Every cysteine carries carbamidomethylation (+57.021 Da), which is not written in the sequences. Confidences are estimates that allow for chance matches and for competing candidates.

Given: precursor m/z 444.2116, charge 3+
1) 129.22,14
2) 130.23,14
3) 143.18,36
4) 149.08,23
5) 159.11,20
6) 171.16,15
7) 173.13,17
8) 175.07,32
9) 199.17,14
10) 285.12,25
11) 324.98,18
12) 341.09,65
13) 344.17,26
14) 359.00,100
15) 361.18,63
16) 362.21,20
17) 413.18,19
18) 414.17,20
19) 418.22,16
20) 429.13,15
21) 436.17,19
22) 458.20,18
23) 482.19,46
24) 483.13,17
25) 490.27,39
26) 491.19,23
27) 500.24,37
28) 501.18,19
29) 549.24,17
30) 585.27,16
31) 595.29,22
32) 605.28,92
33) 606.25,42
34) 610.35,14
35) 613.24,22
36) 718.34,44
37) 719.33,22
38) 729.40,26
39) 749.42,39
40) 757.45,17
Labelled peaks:
175.07 → y1
361.18 → y2
490.27 → y3
605.28 → y4
718.34 → y5
285.12 → b2
143.18 → b2++
413.18 → b4
500.24 → b5
613.24 → b6
344.17 → y2-NH3
482.19 → b5-H2O
595.29 → b6-H2O
159.11 → imm W
362.21 → y2 13C
483.13 → b5-H2O 13C
606.25 → y4 13C
719.33 → y5 13C
Candidates, best first:
1) HM[+15.9949]GASILDEWR [0.99]
Modified residues: oxidation on M2
Formula: C57H87N17O18S
Error: -0.5 ppm
Explained intensity: 54%
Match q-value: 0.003
Order not fixed by the main ion series: H1-M2, G3-A4

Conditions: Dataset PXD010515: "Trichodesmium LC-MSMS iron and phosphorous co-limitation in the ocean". Source species: Trichodesmium erythraeum IMS101. The sample: strain: IMS101. Cleavage enzyme: trypsin. The spectra were recorded on Orbitrap Fusion. The fragment scans are low resolution (about ±0.5 m/z).